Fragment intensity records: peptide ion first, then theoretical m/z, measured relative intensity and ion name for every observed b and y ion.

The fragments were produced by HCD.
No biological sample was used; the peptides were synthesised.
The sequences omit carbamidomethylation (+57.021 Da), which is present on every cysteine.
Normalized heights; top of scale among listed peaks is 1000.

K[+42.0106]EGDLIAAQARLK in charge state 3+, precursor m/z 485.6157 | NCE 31
(147.113, 250) [y1]
(300.155, 200) [b2]
(308.200, 40) [y5^2+]
(343.719, 170) [y6^2+]
(357.177, 40) [b3]
(379.238, 200) [y7^2+]
(416.298, 100) [y3]
(435.780, 90) [y8^2+]
(472.204, 200) [b4]
(487.335, 290) [y4]
(492.322, 40) [y9^2+]
(578.346, 380) [y11^2+]
(585.288, 440) [b5]
(615.394, 500) [y5]
(642.867, 290) [y12^2+]
(686.431, 690) [y6]
(698.372, 170) [b6]
(757.468, 1000) [y7]
(769.409, 50) [b7]
(870.552, 80) [y8]

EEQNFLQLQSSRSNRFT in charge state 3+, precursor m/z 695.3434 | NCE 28
(120.066, 40) [y1]
(259.092, 60) [b2]
(387.151, 20) [b3]
(434.225, 30) [y7^2+]
(477.741, 110) [y8^2+]
(501.194, 20) [b4]
(541.771, 220) [y9^2+]
(598.313, 410) [y10^2+]
(624.310, 20) [y5]
(648.262, 20) [b5]
(662.342, 820) [y11^2+]
(718.884, 1000) [y12^2+]
(792.418, 510) [y13^2+]
(849.440, 600) [y14^2+]
(913.469, 340) [y15^2+]

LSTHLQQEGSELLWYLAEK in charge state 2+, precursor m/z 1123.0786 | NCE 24
(147.113, 143) [y1]
(276.155, 214) [y2]
(347.193, 571) [y3]
(439.230, 428) [b4]
(460.277, 357) [y4]
(552.314, 1000) [b5]
(623.340, 786) [y5]
(680.373, 786) [b6]
(808.431, 643) [b7]
(809.419, 714) [y6]
(811.912, 357) [b14^2+]
(922.503, 214) [y7]
(937.474, 571) [b8]
(972.497, 714) [y16^2+]
(985.505, 214) [b17^2+]
(1023.021, 428) [y17^2+]
(1035.587, 214) [y8]
(1066.537, 428) [y18^2+]
(1081.527, 214) [b10]
(1210.570, 143) [b11]
(1251.662, 286) [y10]
(1308.683, 571) [y11]
(1323.654, 286) [b12]
(1436.738, 786) [b13]
(1437.726, 714) [y12]
(1565.785, 571) [y13]
(1622.817, 428) [b14]
(1693.843, 857) [y14]
(1785.881, 357) [b15]
(1806.927, 357) [y15]
(1898.965, 357) [b16]

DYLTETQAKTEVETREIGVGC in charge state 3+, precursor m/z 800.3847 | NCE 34
(179.048, 974) [y1]
(236.070, 1000) [y2]
(279.098, 697) [b2]
(335.138, 53) [y3]
(392.182, 145) [b3]
(493.229, 92) [b4]
(622.272, 39) [b5]
(723.320, 26) [b6]
(739.369, 53) [y13^2+]
(790.388, 39) [y7]
(889.441, 92) [y16^2+]
(891.435, 171) [y8]
(922.415, 26) [b8]
(947.955, 79) [b16^2+]
(953.962, 39) [y17^2+]
(1004.486, 158) [y18^2+]
(1020.478, 171) [y9]
(1033.008, 92) [b18^2+]
(1061.028, 66) [y19^2+]
(1082.542, 26) [b19^2+]
(1119.546, 105) [y10]
(1248.589, 92) [y11]
(1280.600, 26) [b11]
(1349.637, 197) [y12]
(1477.732, 66) [y13]
(1548.769, 53) [y14]

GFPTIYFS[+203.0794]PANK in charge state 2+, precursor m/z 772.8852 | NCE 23
(429.246, 110) [y4]
(516.282, 240) [b5]
(670.840, 1000) [y10^2+]
(679.345, 190) [b6]
(719.357, 100) [y5]
(826.413, 370) [b7]
(866.425, 190) [y6]
(1029.489, 620) [y7]
(1142.573, 70) [y8]
(1340.673, 340) [y10]

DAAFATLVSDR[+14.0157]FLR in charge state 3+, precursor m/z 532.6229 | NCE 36
(175.119, 240) [y1]
(187.071, 750) [b2]
(258.108, 250) [b3]
(288.203, 30) [y2]
(303.198, 360) [y4^2+]
(404.227, 20) [y6^2+]
(435.271, 20) [y3]
(453.761, 100) [y7^2+]
(510.303, 110) [y8^2+]
(560.827, 490) [y9^2+]
(596.346, 1000) [y10^2+]
(605.388, 70) [y4]
(669.880, 750) [y11^2+]
(705.399, 630) [y12^2+]

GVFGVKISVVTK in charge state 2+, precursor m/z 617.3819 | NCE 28
(147.113, 190) [y1]
(157.097, 70) [b2]
(248.160, 440) [y2]
(304.166, 70) [b3]
(347.229, 80) [y3]
(361.187, 180) [b4]
(387.758, 20) [y7^2+]
(437.292, 10) [y8^2+]
(446.297, 30) [y4]
(460.255, 110) [b5]
(465.803, 180) [y9^2+]
(533.329, 110) [y5]
(539.337, 1000) [y10^2+]
(544.329, 50) [b11^2+]
(588.350, 20) [b6]
(588.871, 40) [y11^2+]
(646.413, 190) [y6]
(701.434, 100) [b7]
(774.508, 360) [y7]
(788.466, 70) [b8]
(873.577, 100) [y8]
(887.535, 170) [b9]
(930.598, 260) [y9]
(986.603, 250) [b10]
(1077.667, 180) [y10]
(1087.651, 110) [b11]

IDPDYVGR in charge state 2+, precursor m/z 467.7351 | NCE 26
(229.118, 130) [b2]
(232.140, 10) [y2]
(331.209, 20) [y3]
(353.680, 1000) [y6^2+]
(411.193, 50) [y7^2+]
(494.272, 70) [y4]
(609.299, 70) [y5]
(706.352, 310) [y6]
(821.379, 40) [y7]

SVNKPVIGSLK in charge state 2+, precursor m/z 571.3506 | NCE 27
(147.113, 100) [y1]
(187.108, 160) [b2]
(260.197, 40) [y2]
(301.151, 120) [b3]
(347.229, 10) [y3]
(404.250, 80) [y4]
(421.279, 30) [y8^2+]
(429.246, 40) [b4]
(478.300, 360) [y9^2+]
(517.334, 60) [y5]
(526.298, 10) [b5]
(527.835, 50) [y10^2+]
(616.403, 20) [y6]
(625.367, 10) [b6]
(713.456, 1000) [y7]
(738.451, 40) [b7]
(841.551, 160) [y8]
(882.504, 50) [b9]
(955.594, 300) [y9]
(995.588, 50) [b10]

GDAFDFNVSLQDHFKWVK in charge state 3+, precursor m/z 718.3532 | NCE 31
(147.113, 270) [y1]
(173.056, 340) [b2]
(244.093, 690) [b3]
(246.181, 240) [y2]
(391.161, 30) [b4]
(432.261, 300) [y3]
(506.188, 100) [b5]
(560.355, 110) [y4]
(600.830, 100) [y9^2+]
(644.346, 480) [y10^2+]
(693.880, 300) [y11^2+]
(707.424, 100) [y5]
(750.902, 410) [y12^2+]
(824.436, 670) [y13^2+]
(844.483, 190) [y6]
(881.949, 1000) [y14^2+]
(955.483, 440) [y15^2+]
(959.510, 150) [y7]
(991.002, 100) [y16^2+]
(1087.568, 150) [y8]
(1200.652, 140) [y9]
(1287.684, 360) [y10]
(1386.753, 40) [y11]